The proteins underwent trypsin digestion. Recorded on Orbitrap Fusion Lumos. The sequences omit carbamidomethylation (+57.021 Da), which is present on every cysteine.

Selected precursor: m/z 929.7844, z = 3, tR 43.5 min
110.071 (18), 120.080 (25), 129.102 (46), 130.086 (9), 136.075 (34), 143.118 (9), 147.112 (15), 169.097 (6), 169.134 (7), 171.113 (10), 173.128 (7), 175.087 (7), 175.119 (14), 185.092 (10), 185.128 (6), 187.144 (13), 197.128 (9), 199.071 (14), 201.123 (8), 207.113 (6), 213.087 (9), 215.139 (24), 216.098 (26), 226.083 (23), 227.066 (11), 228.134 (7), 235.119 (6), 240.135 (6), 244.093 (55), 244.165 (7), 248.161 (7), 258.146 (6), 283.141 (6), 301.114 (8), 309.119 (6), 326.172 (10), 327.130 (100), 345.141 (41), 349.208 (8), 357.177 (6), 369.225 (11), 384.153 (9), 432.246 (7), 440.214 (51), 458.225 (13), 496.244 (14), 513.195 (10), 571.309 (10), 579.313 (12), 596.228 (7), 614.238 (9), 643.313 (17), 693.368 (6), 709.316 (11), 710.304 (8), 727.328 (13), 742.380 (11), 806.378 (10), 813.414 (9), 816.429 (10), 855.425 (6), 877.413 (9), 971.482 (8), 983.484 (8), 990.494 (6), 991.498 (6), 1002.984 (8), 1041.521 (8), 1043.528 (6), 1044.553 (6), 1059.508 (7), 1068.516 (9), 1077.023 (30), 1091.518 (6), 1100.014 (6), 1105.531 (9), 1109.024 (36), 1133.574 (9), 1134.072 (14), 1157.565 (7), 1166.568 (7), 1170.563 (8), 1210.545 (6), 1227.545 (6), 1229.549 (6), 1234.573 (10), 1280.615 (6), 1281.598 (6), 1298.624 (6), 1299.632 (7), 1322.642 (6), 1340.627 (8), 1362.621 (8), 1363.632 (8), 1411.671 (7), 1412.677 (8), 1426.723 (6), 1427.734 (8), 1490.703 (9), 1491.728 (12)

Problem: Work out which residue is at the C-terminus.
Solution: That is lysine (K).

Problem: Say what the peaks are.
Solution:
y1 +K: 147.112
y2 +T: 248.161
y3 +T: 349.208
y4 +M(+15.99): 496.244
y5 +F: 643.313
y6 +Y: 806.378
y7 +A: 877.413
y8 +L: 990.494
y9 +D: 1105.531
y10 +E: 1234.573
y11 +Q: 1362.621
y17(2+): 1002.984
y19(2+) +PD: 1109.024
b2 +NE: 244.093
b3 +T: 345.141
b4 +I: 458.225
b5 +I: 571.309
b18(2+): 991.498
y1-H2O: 129.102
y1-NH3: 130.086
y4-CH4SO: 432.246
y5-CH4SO: 579.313
y6-CH4SO: 742.380
y7-CH4SO: 813.414
y9-CH4SO: 1041.521
y10-CH4SO: 1170.563
y11-CH4SO: 1298.624
y12-CH4SO: 1426.723
y19-CH4SO(2+): 1077.023
y19-H2O(2+): 1100.014
b2-H2O: 226.083
b2-NH3: 227.066
b3-H2O: 327.130
b4-H2O: 440.214
a2: 216.098
int(PD-CO): 185.092
int(LA): 185.128
int(TI-CO): 187.144
int(TI-H2O): 197.128
int(PD): 213.087
int(TI): 215.139
int(GNE): 301.114
int(IPD): 326.172
int(PDGN): 384.153
int(PDGNE): 513.195
int(PDGNET): 614.238
imm. F: 120.080
imm. Y: 136.075
y11-CH4SO 13C: 1299.632
y11 13C: 1363.632
y12-CH4SO 13C: 1427.734

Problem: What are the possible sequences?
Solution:
1. NETIIPDGNETLKQEDLAYFM(+15.99)TTK | 99%

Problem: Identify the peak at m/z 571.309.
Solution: m/z 571.309 represents b5, namely the first 5 residues (NETII), charge 1+.

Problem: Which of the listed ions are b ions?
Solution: b2, b3, b4, b5 and b18.